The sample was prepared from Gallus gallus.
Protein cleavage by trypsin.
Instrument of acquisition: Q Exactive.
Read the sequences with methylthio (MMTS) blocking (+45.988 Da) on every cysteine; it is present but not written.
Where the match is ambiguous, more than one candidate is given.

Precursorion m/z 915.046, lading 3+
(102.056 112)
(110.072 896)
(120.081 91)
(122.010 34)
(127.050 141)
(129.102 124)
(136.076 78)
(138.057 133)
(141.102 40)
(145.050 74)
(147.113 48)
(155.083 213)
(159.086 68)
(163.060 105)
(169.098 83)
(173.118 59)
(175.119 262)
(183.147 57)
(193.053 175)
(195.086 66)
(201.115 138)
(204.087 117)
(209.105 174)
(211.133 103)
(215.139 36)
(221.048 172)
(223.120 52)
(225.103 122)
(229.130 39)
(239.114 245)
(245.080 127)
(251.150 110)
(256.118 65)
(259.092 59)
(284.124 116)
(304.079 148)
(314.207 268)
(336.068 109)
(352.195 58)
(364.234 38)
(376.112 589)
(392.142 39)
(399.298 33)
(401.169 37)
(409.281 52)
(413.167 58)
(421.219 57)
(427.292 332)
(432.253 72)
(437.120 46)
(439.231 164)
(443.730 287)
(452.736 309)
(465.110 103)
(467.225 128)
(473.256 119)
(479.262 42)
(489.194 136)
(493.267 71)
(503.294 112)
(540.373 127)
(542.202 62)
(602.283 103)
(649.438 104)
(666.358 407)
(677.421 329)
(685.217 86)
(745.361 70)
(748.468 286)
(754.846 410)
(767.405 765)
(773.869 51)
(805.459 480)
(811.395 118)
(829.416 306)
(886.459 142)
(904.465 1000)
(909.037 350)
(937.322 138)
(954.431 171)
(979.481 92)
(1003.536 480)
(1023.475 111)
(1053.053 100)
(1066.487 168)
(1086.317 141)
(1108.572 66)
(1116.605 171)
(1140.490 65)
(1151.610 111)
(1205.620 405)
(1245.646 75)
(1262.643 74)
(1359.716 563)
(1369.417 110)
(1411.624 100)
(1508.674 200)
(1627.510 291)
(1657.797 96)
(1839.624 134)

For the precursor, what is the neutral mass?
2742.116 Da, calculated as (m/z − 1.00728) × 3.

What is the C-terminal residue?
Arginine [R].

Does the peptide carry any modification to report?
Nope.

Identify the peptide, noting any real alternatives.
ACDEFSHTCPADEEIVHTYASVAR (prob. 99%)

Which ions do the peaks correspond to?
Imm-E 102.056 | Imm-H 110.072 | Imm-F 120.081 | Imm-Y 136.076 | PA-28 internal 141.102 | PA internal 169.098 | y3^2+ 173.118 | y1 175.119 | y2-17 229.130 | HT internal 239.114 | EE internal 259.092 | PAD internal 284.124 | b3 336.068 | DEF internal 392.142 | PADE internal 413.167 | y4 432.253 | y8-18^2+ 443.730 | y8^2+ 452.736 | b4 465.110 | EIVH internal 479.262 | y9-18^2+ 493.267 | y5 503.294 | y6 666.358 | b12^2+ 685.217 | y13^2+ 745.361 | y7 767.405 | y15^2+ 829.416 | y8-18 886.459 | y8 904.465 | precursor-18^3+ 909.037 | b8 937.322 | y17^2+ 954.431 | y9 1003.536 | y19^2+ 1066.487 | b9 1086.317 | y10 1116.605 | y11 1245.646 | b12 1369.417 | b14 1627.510 | y15 1657.797